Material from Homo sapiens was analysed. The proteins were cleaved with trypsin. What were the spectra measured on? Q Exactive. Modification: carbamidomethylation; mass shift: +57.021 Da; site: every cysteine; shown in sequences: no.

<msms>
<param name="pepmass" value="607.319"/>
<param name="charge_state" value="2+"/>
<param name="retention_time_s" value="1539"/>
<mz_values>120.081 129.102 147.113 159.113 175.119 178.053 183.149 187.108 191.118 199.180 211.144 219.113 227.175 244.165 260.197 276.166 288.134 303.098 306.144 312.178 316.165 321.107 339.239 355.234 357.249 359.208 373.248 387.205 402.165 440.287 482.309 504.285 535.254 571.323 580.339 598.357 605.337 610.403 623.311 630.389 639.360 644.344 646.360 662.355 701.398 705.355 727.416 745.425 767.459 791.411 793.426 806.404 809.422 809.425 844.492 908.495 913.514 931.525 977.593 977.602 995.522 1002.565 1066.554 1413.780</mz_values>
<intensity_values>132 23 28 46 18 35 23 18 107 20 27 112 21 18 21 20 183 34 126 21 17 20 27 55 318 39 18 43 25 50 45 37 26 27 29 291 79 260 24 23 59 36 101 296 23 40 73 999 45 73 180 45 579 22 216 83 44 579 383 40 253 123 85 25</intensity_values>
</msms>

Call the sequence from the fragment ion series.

From precursor m/z 607.319 and charge 2+, the neutral mass comes to 1212.623 Da.

y ions read from the C-terminal end; the starting point is water plus a proton (19.018):
y1 147.113: +128.095 = K
y2 260.197: +113.084 = L/I
y3 357.249: +97.052 = P
y4 504.285: +147.036 = M(+15.99)
y5 605.337: +101.052 = T
y6 662.355: +57.018 = G
y7 809.422: +147.067 = F
y8 908.495: +99.073 = V
y9 995.522: +87.027 = S
y10 1066.554: +71.032 = A
From the last y ion to the intact peptide (MH+): 147.08 = F

b ladder as read from the N-terminus, with a proton (1.007) as the base:
b2 219.113: +218.106 = perhaps A + F (order unknown)
b3 306.144: +87.031 = S

The matched peptide reads FASVFGTM[Oxidation]PLK and has a calculated mass of 1212.621 Da. These steps cannot tell L from I.

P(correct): 0.99
Ions assigned: 147.113 = y1, 260.197 = y2, 357.249 = y3, 504.285 = y4, 605.337 = y5, 662.355 = y6, 809.422 = y7, 908.495 = y8, 995.522 = y9, 1066.554 = y10, 219.113 = b2, 306.144 = b3, 129.102 = y1-18, 339.239 = y3-18, 440.287 = y4-64, 598.357 = y6-64, 644.344 = y6-18, 745.425 = y7-64, 791.411 = y7-18, 844.492 = y8-64, 931.525 = y9-64, 1002.565 = y10-64, 288.134 = b3-18, 387.205 = b4-18, 191.118 = a2, 120.081 = immonium F